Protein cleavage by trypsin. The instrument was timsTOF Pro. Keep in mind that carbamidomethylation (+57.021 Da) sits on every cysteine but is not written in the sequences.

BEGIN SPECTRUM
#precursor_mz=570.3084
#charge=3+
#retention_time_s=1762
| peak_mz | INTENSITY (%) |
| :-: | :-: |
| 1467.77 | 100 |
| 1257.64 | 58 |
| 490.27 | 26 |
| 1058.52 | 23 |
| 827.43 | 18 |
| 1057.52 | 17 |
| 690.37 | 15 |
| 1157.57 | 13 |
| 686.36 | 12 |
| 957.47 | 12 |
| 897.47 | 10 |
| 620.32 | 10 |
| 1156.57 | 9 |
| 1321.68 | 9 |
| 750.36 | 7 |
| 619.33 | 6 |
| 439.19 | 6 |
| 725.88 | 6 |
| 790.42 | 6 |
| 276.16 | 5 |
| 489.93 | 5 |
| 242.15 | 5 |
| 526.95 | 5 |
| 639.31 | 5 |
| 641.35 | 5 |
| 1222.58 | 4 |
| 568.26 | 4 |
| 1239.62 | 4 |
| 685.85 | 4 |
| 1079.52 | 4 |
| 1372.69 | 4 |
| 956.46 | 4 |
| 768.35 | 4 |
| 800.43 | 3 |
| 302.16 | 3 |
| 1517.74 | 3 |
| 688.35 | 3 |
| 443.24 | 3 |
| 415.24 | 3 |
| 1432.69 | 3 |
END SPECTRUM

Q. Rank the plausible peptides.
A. LQPITVTEHAETLEK
Probability correct: 0.99

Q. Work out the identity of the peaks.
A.
- y(2), 276.16
- y(5), 619.33
- y(6), 690.37
- y(7), 827.43
- y(8), 956.46
- y(9), 1057.52
- y(10), 1156.57
- y(11), 1257.64
- y(12)^2+, 685.85
- y(13), 1467.77
- b(2), 242.15
- y(11)-18, 1239.62
- y(11)-18^2+, 620.32
- y(13)-17^2+, 725.88
- internal PITVTE, 641.35

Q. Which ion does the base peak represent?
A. m/z 1467.77 is y(13): the last 13 residues (PITVTEHAETLEK), charge 1+.

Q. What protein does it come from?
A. Ribosomal subunit interface protein (SAMN05444388_101605, A0A1M5GXE8), residues 67 to 81 (other genes whose proteins hold it: 1).

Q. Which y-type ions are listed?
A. y2, y5, y6, y7, y8, y9, y10, y11, y12 and y13.

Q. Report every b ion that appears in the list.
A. b2.